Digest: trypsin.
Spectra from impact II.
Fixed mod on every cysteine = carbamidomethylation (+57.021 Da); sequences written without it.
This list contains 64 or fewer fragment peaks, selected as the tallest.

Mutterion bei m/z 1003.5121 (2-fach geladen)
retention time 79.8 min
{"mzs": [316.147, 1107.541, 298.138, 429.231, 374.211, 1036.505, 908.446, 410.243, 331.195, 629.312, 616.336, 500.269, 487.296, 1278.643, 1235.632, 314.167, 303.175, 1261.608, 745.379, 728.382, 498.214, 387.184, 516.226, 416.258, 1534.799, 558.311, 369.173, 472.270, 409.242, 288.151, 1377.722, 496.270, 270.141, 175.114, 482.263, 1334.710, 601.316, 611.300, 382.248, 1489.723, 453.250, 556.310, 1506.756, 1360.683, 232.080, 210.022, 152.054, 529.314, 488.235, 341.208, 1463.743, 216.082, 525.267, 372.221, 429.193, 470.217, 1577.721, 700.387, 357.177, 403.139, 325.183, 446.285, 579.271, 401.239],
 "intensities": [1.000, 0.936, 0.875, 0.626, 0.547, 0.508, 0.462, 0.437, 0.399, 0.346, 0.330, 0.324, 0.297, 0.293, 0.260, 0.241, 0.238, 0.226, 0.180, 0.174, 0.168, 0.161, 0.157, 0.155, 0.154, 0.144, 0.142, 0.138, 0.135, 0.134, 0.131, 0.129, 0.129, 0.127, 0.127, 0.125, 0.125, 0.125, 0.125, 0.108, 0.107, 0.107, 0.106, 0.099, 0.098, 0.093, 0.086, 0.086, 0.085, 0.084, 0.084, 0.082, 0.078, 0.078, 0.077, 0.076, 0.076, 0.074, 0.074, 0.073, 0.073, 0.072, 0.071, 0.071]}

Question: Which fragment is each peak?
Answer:
y2	303.175
y3	374.211
y4	487.296
y5	616.336
y6	745.379
y7	908.446
y8	1036.505
y9	1107.541
y10	1235.632
y11	1334.710
y12	1463.743
b3-NH3	298.138
b4-H2O	410.243
b5-H2O	525.267
int. EIA	314.167
int. SIID	429.231

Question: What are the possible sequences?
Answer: NSIIDEVKAQYEEIAQR - confident

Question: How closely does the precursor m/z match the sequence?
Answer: The deviation from the calculated m/z of 1003.5131 is -1.0 ppm.